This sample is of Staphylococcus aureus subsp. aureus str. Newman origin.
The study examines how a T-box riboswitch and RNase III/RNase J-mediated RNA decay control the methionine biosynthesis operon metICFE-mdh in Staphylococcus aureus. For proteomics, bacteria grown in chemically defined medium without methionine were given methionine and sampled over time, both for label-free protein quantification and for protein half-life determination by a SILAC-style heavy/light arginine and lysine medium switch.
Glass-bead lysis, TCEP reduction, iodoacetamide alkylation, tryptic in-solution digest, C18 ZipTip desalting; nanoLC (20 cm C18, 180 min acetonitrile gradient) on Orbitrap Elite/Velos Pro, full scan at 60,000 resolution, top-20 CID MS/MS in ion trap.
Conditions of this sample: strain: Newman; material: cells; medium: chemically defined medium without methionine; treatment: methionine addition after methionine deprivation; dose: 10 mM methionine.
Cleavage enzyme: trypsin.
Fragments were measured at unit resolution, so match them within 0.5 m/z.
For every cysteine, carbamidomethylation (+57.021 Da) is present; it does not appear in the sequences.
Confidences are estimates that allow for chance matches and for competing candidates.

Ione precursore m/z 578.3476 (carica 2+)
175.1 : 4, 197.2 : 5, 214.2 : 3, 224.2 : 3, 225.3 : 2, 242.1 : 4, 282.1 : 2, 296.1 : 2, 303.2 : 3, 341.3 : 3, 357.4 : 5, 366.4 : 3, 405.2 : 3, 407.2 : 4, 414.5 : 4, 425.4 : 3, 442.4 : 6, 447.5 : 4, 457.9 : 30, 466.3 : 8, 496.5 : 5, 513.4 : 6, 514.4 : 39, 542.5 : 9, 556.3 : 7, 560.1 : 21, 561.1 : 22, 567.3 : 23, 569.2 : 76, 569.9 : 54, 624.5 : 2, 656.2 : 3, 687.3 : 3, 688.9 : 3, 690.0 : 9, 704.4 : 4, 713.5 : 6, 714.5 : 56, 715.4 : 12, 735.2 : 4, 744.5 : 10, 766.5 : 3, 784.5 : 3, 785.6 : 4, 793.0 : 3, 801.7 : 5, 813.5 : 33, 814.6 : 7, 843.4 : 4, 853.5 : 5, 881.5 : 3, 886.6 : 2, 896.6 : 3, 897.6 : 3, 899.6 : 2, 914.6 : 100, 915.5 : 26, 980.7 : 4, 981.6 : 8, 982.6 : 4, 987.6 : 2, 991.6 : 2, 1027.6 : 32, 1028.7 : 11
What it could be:
1. KITVFTYKR - 99%
Modifications: none
Elemental formula: C55H90N14O13
Theoretical neutral mass: 1154.6812 Da
Share of listed intensity explained: 68%
Bond coverage: 8 of 8
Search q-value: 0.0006
Protein match: Large ribosomal subunit protein bL21 (rplU, A6QHI9)
Order not shown by the fragments: none
Ions assigned: {"y(7)": 914.6, "precursor-H2O^2+": 569.2, "y(5)": 714.5, "y(8)^2+": 514.4, "y(6)": 813.5, "y(8)": 1027.6, "y(7)^2+": 457.9, "y(7) M+1": 915.5, "y(4)": 567.3, "y(5) M+1": 715.4, "y(8) M+1": 1028.7, "y(3)": 466.3, "b(8)": 981.6, "y(6) M+1": 814.6, "b(4)": 442.4, "b(7)": 853.5, "y(1)": 175.1, "b(2)": 242.1, "b(8) M+1": 982.6, "y(6)^2+": 407.2, "y(7)-H2O": 896.6, "y(2)": 303.2, "b(2)-H2O": 224.2, "b(4)-NH3": 425.4, "a(2)": 214.2}